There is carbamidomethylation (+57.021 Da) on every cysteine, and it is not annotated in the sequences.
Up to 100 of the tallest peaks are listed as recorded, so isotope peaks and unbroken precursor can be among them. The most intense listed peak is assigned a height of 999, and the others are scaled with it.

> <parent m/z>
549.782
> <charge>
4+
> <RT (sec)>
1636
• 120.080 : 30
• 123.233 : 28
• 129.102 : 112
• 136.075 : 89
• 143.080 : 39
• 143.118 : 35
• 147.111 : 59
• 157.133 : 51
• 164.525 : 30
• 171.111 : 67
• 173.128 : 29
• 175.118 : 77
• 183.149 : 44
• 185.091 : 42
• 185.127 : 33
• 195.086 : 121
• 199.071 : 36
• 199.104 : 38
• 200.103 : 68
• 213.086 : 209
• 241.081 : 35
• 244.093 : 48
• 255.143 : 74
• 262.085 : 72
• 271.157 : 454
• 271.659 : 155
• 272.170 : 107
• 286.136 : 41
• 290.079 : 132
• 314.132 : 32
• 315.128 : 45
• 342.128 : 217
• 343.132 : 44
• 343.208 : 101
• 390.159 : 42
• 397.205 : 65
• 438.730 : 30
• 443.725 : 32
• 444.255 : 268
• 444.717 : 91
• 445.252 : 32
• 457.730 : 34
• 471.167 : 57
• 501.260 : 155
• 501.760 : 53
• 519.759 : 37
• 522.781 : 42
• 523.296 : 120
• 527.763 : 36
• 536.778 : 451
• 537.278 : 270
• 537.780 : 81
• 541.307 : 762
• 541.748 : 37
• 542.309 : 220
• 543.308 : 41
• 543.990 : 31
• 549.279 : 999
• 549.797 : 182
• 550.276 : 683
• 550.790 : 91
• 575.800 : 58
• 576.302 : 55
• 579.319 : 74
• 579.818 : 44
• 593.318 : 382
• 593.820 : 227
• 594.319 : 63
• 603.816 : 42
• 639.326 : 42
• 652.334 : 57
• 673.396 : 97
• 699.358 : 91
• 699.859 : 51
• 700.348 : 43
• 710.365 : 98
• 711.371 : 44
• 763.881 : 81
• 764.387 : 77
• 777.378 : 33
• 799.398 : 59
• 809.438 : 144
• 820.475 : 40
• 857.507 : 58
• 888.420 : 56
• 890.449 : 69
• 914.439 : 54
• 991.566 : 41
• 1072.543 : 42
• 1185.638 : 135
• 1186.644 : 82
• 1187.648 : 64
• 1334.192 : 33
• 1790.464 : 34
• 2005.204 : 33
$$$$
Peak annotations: 175.118 -> y1 +R; 272.170 -> y2 +P; 343.208 -> y3 +A; 444.255 -> y4 +T; 541.307 -> y5 +P; 271.157 -> y5++; 799.398 -> y7 +EE; 195.086 -> b2 +GH; 888.420 -> b8; 444.717 -> b8++; 501.260 -> b9++ +I; 1072.543 -> b10 +A; 536.778 -> b10++; 1185.638 -> b11 +L; 593.318 -> b11++; 699.358 -> b13++ +PD; 763.881 -> b14++ +E; 255.143 -> y2-NH3; 523.296 -> y5-H2O; 652.334 -> y6-H2O; 157.133 -> internal IA-CO; 185.091 -> internal PD-CO; 185.127 -> internal IA; 213.086 -> internal PD; 342.128 -> internal PDE; 397.205 -> internal ALPD; 471.167 -> internal PDEE; 271.659 -> y5++ isotope; 343.132 -> internal PDE isotope; 501.760 -> b9++ isotope; 537.278 -> b10++ isotope; 537.780 -> b10++ 2nd isotope; 542.309 -> y5 isotope; 543.308 -> y5 2nd isotope; 593.820 -> b11++ isotope; 594.319 -> b11++ 2nd isotope; 699.859 -> b13++ isotope; 764.387 -> b14++ isotope; 1186.644 -> b11 isotope; 1187.648 -> b11 2nd isotope
Sequence: GHGKLEHEIALPDEEPTAPR
Certainty: near certain
Modified residues: none
Monoisotopic mass: 2195.0971 Da
Backbone bonds with an ion: 12 of 19
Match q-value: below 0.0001
Source protein: Ubiquitin carboxyl-terminal hydrolase (usp-5, A0A8D9I6U5)
Protein positions: 570-589
Taxon: Caenorhabditis elegans
Order not fixed by the main ion series: G1-H2, G3-E8, P12-D13

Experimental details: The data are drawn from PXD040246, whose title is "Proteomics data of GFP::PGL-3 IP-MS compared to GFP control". The biological material was derived from Caenorhabditis elegans. Sample conditions: material: embryos; treatment: heat stress (26 °C); extract: GFP-Trap immunoprecipitation. Proteolysis was carried out with trypsin. Acquisition details: instrument Orbitrap Exploris 480, fragmentation HCD.